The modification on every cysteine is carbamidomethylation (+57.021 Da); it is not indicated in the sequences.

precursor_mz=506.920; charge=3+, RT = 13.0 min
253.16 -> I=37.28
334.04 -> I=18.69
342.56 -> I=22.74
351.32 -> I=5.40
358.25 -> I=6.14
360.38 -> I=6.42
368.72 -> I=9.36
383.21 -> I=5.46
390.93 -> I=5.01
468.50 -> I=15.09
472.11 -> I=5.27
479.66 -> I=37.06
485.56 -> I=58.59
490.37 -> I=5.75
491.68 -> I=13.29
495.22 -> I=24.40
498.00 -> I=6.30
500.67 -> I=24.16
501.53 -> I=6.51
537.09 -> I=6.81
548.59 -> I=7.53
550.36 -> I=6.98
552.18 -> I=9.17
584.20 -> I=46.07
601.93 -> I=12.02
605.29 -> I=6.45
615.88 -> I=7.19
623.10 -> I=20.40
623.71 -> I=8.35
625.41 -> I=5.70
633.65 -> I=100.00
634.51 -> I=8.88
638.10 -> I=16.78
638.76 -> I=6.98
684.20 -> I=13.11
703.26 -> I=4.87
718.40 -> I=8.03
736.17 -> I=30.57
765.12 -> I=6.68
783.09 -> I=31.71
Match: DHVANM[Oxidation]VLQHNPK
Estimated confidence: 99%
Alternative assignments: nothing close
Modifications: oxidation on M6
Theoretical neutral mass: 1517.7409 Da
Share of listed intensity explained: 57%
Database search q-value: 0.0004
Neutral mass: 1517.738 Da
Peak labels:
253.16 -> I=37.28 <b2>
334.04 -> I=18.69 <?>
342.56 -> I=22.74 <b6^2+>
351.32 -> I=5.40 <?>
358.25 -> I=6.14 <y3>
360.38 -> I=6.42 <?>
368.72 -> I=9.36 <y6^2+>
383.21 -> I=5.46 <?>
390.93 -> I=5.01 <?>
468.50 -> I=15.09 <?>
472.11 -> I=5.27 <?>
479.66 -> I=37.06 <?>
485.56 -> I=58.59 <?>
490.37 -> I=5.75 <?>
491.68 -> I=13.29 <y8^2+>
495.22 -> I=24.40 <y4>
498.00 -> I=6.30 <?>
500.67 -> I=24.16 <?>
501.53 -> I=6.51 <?>
537.09 -> I=6.81 <b5>
548.59 -> I=7.53 <?>
550.36 -> I=6.98 <?>
552.18 -> I=9.17 <?>
584.20 -> I=46.07 <y10^2+>
601.93 -> I=12.02 <?>
605.29 -> I=6.45 <y5-H2O>
615.88 -> I=7.19 <?>
623.10 -> I=20.40 <y5>
623.71 -> I=8.35 <?>
625.41 -> I=5.70 <?>
633.65 -> I=100.00 <y11^2+>
634.51 -> I=8.88 <?>
638.10 -> I=16.78 <b11^2+>
638.76 -> I=6.98 <?>
684.20 -> I=13.11 <b6>
703.26 -> I=4.87 <?>
718.40 -> I=8.03 <?>
736.17 -> I=30.57 <y6>
765.12 -> I=6.68 <?>
783.09 -> I=31.71 <b7>

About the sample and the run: The specimen is from Trichococcus patagoniensis. The sample: strain: DSM 18806T; material: cells; treatment: growth at 30 °C; extract: French press lysate, in-gel tryptic digest; fraction: gel slice b. Proteolysis was carried out with trypsin. Fragmentation was carried out by CID, with LTQ Orbitrap as the instrument. Expect fragment mass errors of up to 0.5 m/z.